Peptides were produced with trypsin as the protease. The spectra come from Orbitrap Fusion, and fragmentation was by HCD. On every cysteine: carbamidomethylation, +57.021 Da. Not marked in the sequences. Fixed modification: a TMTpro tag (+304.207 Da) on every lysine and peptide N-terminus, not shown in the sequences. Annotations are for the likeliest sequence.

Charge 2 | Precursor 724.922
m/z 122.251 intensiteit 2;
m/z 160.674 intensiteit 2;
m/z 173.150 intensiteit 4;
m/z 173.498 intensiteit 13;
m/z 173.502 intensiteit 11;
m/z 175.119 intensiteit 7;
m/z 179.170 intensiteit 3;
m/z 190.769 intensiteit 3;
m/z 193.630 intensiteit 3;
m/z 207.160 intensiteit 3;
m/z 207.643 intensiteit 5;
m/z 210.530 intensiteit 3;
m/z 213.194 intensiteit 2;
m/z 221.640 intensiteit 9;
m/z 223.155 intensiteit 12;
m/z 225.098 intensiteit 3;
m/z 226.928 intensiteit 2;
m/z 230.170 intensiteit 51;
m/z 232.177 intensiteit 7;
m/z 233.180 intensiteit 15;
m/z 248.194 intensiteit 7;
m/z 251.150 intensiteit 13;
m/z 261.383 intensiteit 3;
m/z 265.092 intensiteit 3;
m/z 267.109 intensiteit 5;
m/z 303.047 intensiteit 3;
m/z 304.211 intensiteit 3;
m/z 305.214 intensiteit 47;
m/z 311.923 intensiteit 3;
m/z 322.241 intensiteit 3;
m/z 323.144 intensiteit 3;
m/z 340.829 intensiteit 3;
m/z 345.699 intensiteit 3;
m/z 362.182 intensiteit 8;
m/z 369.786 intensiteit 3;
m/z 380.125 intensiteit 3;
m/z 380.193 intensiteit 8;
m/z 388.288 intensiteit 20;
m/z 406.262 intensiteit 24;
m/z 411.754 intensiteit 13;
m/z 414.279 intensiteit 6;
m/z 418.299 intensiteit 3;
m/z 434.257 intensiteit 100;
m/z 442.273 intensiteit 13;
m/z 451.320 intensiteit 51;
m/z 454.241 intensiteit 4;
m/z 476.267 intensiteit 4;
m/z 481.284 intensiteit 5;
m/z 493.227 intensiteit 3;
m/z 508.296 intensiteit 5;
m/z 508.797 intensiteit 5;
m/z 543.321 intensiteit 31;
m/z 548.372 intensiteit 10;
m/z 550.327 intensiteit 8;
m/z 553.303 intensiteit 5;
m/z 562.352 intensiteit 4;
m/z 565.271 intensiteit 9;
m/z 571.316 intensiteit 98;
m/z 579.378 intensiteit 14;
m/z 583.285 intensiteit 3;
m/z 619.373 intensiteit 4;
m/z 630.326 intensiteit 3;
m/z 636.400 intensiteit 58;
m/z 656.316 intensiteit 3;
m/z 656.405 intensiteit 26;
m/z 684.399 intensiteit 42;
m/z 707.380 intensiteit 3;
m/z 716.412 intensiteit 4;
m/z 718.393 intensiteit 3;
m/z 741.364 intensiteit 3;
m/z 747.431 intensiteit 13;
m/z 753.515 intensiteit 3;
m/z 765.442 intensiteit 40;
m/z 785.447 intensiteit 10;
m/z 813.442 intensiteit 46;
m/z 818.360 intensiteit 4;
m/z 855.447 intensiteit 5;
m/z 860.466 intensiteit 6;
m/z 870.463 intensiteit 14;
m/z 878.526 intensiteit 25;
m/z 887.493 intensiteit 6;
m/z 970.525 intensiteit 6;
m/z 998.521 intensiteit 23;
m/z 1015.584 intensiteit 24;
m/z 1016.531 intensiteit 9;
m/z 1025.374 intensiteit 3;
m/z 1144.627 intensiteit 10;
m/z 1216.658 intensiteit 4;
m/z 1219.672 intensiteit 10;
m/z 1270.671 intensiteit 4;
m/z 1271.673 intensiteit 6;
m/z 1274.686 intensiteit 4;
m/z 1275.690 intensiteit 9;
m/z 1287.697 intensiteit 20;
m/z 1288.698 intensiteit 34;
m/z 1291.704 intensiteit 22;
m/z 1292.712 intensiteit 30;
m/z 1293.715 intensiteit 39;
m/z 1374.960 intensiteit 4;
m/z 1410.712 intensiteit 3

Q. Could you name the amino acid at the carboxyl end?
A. K (lysine).

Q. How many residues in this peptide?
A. 7 amino acid residues.

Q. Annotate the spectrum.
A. {"451.320": "y1", "579.378": "y2", "636.400": "y3", "765.442": "y4", "878.526": "y5", "1015.584": "y6", "508.296": "y6(2+)", "434.257": "b1", "571.316": "b2", "684.399": "b3", "813.442": "b4", "870.463": "b5", "998.521": "b6", "562.352": "y2-NH3", "619.373": "y3-NH3", "747.431": "y4-H2O", "553.303": "b2-H2O", "406.262": "a1", "543.321": "a2", "656.405": "a3", "785.447": "a4", "970.525": "a6", "716.412": "parent-NH3(2+)", "223.155": "internal HL-CO", "251.150": "internal HL", "362.182": "internal HLE-H2O", "380.193": "internal HLE", "305.214": "whole tag", "508.797": "y6(2+) 13C"}

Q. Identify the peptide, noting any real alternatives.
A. EHLEGQK (99%)

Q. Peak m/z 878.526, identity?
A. The ion y5 accounts for m/z 878.526: the last 5 residues (LEGQK), charge 1+.

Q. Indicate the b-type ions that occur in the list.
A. b1, b2, b3, b4, b5 and b6.

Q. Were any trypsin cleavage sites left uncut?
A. Zero.